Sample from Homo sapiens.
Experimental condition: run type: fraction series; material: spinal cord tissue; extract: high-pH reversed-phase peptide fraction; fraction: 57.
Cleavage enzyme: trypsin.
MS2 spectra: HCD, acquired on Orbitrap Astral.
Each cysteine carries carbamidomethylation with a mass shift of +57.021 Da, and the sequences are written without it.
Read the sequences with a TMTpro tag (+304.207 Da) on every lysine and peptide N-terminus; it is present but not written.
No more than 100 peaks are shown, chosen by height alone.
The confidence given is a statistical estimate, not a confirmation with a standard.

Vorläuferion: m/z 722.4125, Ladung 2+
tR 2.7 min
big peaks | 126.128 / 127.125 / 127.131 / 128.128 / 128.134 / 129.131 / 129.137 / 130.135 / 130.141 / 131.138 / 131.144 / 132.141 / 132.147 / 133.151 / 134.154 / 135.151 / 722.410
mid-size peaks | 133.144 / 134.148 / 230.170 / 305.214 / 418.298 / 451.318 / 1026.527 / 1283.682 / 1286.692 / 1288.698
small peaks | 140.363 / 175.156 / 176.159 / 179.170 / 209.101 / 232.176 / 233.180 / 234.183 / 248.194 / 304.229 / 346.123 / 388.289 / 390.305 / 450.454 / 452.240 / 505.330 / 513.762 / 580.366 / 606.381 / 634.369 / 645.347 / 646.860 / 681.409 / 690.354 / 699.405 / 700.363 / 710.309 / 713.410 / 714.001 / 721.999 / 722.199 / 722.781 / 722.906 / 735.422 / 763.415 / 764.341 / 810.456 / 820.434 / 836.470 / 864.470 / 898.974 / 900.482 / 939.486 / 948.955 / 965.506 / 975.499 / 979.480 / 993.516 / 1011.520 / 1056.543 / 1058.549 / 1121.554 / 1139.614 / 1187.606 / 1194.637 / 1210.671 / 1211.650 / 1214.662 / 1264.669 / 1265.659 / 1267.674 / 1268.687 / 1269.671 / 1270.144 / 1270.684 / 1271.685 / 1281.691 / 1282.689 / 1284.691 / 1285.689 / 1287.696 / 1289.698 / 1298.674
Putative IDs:
1. LSEETEK (confidence 98%)
Mods: only the fixed ones | Elemental formula: C50[13C]14H108N10[15N]4O22 | Theoretical neutral mass: 1442.8114 Da | Share of listed intensity explained: 84% | Backbone bonds with an ion: 6 of 6 | Order taken from the database: none
Fragment ions:
ion	m/z
parent++	722.410
reporter	132.147
reporter	135.151
reporter	130.141
reporter	131.144
reporter	129.137
reporter	128.134
reporter	127.125
reporter	132.141
reporter	130.135
reporter	131.138
reporter	133.151
reporter	127.131
reporter	128.128
reporter	126.128
reporter	134.154
reporter	129.131
reporter	134.148
reporter	133.144
b1+	418.298
y1+	451.318
intact tag	305.214
y6+	1026.527
b4+	763.415
b3+	634.369
b2+	505.330
y3+	681.409
a1+	390.305
y4+	810.456
parent-H2O++	713.410
y2+	580.366
b6+	993.516
b5+	864.470
b6-H2O+	975.499
a4+	735.422
a3+	606.381
y5+	939.486
parent++ 13C	722.906
a5+	836.470
a6+	965.506
int(SEE)	346.123
y6++	513.762